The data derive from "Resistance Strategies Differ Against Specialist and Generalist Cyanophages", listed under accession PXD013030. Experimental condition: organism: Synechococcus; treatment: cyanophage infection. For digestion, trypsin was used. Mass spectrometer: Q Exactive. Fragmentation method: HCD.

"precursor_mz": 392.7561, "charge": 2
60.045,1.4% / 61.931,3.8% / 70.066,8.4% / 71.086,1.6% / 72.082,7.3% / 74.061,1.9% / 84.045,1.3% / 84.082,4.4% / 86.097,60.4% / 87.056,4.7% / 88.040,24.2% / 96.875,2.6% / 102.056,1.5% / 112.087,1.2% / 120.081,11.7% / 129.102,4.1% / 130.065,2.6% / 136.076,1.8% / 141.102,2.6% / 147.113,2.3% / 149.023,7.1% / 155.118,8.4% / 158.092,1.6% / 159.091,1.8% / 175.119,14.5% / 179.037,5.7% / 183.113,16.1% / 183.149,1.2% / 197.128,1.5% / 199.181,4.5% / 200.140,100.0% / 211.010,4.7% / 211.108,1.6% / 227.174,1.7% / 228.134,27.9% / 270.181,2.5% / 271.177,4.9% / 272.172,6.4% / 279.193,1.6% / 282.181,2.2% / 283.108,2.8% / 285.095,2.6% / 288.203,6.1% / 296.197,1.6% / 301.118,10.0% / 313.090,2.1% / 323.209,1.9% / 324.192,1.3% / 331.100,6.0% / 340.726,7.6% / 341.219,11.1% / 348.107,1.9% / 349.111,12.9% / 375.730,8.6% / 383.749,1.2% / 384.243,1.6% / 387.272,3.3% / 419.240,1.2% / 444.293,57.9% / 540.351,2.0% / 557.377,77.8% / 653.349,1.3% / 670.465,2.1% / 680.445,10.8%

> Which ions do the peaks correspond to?
175.119: y1 +R, 288.203: y2 +L, 387.272: y3 +V, 444.293: y4 +G, 557.377: y5 +L, 279.193: y5^2, 670.465: y6 +L, 228.134: b2 +NL, 341.219: b3 +L, 158.092: y1-NH3, 271.177: y2-NH3, 540.351: y5-NH3, 211.108: b2-NH3, 323.209: b3-H2O, 324.192: b3-NH3, 87.056: a1, 200.140: a2, 383.749: prec-H2O^2, 384.243: prec-NH3^2, 199.181: int LL-CO, 227.174: int LL, 270.181: int LGV, 72.082: immonium V, 86.097: immonium L/I, 112.087: immonium R-NH3

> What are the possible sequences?
NLLGVLR, probability 0.98

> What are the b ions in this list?
b2 and b3.